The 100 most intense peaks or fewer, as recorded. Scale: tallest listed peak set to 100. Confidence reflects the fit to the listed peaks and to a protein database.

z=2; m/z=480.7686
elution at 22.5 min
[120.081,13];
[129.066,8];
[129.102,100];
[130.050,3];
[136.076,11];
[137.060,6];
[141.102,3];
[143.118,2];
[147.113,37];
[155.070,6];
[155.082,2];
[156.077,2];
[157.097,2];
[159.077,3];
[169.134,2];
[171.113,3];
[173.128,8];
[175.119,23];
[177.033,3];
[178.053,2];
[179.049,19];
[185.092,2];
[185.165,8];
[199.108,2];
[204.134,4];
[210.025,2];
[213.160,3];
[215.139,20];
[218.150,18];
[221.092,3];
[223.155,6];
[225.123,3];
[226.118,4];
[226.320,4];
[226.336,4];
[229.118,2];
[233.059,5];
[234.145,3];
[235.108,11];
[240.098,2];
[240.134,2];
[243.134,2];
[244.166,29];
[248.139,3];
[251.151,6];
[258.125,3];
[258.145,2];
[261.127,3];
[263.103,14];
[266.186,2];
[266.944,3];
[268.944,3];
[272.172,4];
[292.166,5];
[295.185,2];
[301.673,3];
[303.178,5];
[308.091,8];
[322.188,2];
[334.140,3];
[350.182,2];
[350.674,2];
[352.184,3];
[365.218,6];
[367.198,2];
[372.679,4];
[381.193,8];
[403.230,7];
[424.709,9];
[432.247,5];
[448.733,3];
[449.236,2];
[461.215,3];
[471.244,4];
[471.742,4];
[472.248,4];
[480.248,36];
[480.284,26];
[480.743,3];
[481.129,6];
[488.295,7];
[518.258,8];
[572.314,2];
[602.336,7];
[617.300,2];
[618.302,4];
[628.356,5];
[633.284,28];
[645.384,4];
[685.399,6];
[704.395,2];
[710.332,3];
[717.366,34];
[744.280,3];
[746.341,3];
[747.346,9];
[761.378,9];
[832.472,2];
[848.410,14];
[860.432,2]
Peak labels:
  120.081 imm F
  129.102 y(1)-H2O
  147.113 y(1)
  244.166 y(2)
  248.139 a(2)
  258.125 b(2)-H2O
  258.145 y(4)++
  301.673 b(5)++
  350.182 b(6)-H2O++
  350.674 b(6)-NH3++
  572.314 y(5)
  602.336 b(5)
  685.399 y(6)
  717.366 b(6)
  832.472 y(7)
Hits:
#1 QFLGRDPK, probability 0.98
Modifications: none
Formula: C43H69N13O12
Precursor error: +3.9 ppm
Intensity explained: 32%
Backbone bonds with an ion: 7 of 7
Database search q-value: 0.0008
From protein: Thimet oligopeptidase (Thop1, P24155)
Residues: 660-667
Protein's organism: Rattus norvegicus
Measured neutral mass: 959.523 Da
Residues whose order the peaks leave open: none
Likely co-fragmented peptide: LSKDDIDR (2+, m/z 481.25): y(1) 175.119, y(3) 403.230, y(4) 518.258, y(5) 633.284, y(6) 761.378, y(7) 848.410

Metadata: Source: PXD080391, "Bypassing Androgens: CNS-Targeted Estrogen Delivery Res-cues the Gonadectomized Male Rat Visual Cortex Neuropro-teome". The analysed material came from Rattus norvegicus. Sample conditions: strain: Brown Norway; material: visual cortex. Proteins were digested with trypsin. Tandem mass spectra were obtained on Orbitrap Exploris 480.